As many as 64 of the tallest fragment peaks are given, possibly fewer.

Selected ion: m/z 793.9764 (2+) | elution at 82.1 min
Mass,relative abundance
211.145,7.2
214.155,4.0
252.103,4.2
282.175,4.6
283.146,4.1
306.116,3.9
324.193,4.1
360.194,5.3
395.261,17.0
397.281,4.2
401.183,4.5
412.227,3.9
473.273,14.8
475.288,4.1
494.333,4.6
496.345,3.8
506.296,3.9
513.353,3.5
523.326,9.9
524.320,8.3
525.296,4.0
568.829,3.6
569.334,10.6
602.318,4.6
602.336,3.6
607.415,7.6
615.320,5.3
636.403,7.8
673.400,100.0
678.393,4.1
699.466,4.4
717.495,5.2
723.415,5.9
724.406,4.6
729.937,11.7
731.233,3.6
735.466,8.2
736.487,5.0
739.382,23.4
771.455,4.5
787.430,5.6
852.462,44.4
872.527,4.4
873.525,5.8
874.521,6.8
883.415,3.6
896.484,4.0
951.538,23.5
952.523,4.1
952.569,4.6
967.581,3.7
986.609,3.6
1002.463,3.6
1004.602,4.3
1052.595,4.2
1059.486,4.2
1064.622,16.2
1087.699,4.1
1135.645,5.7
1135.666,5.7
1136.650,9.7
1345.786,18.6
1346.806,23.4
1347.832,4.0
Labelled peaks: y4 (360.19); y5 +L (473.27); y6 +E (602.32); y7 +H (739.38); y8 +L (852.46); y9 +V (951.54); y10 +L (1064.62); y11 +A (1135.67); y13 +PL (1345.79); y13++ (673.40); y14++ +L (729.94); b5 (523.33); b6 +L (636.40); b7 +V (735.47); b13++ (678.39); a2 (214.16); internal-LPLA (395.26); internal-LALV (397.28); internal-PLALV (494.33); internal-PLALVL (607.42)
Top hit: [+57.0215]-ALPLALVLHELGAGR - 85%; other - 15%
PTMs: carbamidomethylation on the N-terminus | Calculated mass: 1585.9304 Da | Matched intensity: 59% | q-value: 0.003 | Species: Homo sapiens | Precursor neutral mass: 1585.938 Da | Residues the ladder does not order: P3-L4, G12-A13, G14-R15

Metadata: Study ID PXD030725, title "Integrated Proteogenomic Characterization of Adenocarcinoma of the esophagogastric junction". The specimen is from Homo sapiens. Enzyme: trypsin. Spectrometer: autoflex.